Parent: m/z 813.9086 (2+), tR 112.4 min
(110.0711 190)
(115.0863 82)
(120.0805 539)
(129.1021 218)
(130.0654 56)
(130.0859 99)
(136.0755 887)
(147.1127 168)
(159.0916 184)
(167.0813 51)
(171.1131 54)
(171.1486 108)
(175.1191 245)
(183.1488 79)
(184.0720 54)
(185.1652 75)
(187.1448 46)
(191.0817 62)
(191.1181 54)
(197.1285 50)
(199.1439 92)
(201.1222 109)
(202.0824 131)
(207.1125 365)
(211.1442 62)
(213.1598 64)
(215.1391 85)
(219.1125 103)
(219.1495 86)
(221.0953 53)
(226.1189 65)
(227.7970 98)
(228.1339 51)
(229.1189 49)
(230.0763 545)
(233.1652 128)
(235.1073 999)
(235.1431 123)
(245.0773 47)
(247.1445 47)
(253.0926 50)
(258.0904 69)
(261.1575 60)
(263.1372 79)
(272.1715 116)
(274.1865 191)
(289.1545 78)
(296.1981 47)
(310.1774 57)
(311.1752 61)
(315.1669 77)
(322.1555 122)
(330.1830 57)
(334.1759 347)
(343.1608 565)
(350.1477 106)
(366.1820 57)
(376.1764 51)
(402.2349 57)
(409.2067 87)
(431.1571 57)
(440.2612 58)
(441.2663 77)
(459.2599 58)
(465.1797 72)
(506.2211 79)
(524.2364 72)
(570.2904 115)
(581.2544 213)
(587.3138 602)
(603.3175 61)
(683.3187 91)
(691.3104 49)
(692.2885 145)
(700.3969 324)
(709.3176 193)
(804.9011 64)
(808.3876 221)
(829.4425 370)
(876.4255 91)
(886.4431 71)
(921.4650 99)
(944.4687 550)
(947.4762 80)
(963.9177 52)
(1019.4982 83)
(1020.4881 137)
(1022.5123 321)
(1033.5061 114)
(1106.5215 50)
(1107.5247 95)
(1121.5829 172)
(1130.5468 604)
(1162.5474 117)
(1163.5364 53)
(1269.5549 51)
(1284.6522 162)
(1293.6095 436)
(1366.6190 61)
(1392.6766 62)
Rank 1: NDIYVTLVQGDFDK
Conf.: fairly confident
Chemical formula: C73H111N17O25; Calculated mass: 1625.7937 Da; Error: +5.5 ppm; Intensity explained: 33%; Bond coverage: 11 of 13; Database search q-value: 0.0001; Source protein: Dedicator of cytokinesis protein 1 (Dock1, Q8BUR4); Position in protein: 426-439; Organism: Mus musculus; Precursor neutral mass: 1625.803 Da
Ions assigned: 120.0805 [F immonium]; 129.1021 [y1-H2O]; 130.0859 [y1-NH3]; 136.0755 [Y immonium]; 147.1127 [y1]; 202.0824 [a2]; 230.0763 [b2]; 315.1669 [a3]; 343.1608 [b3]; 409.2067 [y3]; 506.2211 [b4]; 524.2364 [y4]; 581.2544 [y5]; 691.3104 [y6-H2O]; 692.2885 [y6-NH3]; 709.3176 [y6]; 804.9011 [prec-H2O++]; 808.3876 [y7]; 921.4650 [y8]; 1022.5123 [y9]; 1121.5829 [y10]; 1284.6522 [y11]

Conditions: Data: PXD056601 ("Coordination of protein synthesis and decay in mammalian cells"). Organism(s): Mus musculus. The peptides come from proteins digested with trypsin. Instrument used: Orbitrap Exploris 480. Fragmentation used: HCD.